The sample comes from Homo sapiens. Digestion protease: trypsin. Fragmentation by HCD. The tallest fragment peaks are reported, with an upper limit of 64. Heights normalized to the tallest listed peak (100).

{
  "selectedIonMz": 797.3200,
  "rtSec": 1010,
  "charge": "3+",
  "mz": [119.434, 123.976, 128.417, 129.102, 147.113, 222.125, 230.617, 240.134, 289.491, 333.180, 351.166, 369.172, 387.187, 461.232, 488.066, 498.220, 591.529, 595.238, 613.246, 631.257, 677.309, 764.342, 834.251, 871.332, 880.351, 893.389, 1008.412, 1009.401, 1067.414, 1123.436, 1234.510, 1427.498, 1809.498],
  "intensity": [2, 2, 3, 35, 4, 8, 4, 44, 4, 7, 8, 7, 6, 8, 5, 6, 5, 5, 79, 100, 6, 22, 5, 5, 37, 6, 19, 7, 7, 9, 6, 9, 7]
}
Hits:
1. EKEEDPGSHEEDDESSEQGEK | very strong
Modifications: none
Elemental formula: C93H140N26O48
Backbone bonds with an ion: 10 of 20
Protein: Sarcoplasmic reticulum histidine-rich calcium-binding protein (HRC, P23327)
Organism: Homo sapiens
Measured neutral mass: 2388.938 Da
Residues whose order the peaks leave open: E1-E3, E4-D5, P6-E11, S16-E17, G19-E20
Peak labels: [(129.102, "y(1)-H2O"), (147.113, "y(1)"), (240.134, "b(2)-H2O"), (333.180, "y(3)"), (369.172, "b(3)-H2O"), (387.187, "b(3)"), (461.232, "y(4)"), (498.220, "b(4)-H2O"), (613.246, "b(5)-H2O"), (631.257, "b(5)"), (677.309, "y(6)"), (764.342, "y(7)"), (871.332, "y(16)-H2O^2+"), (880.351, "y(16)^2+"), (893.389, "y(8)"), (1008.412, "y(9)"), (1123.436, "y(10)")]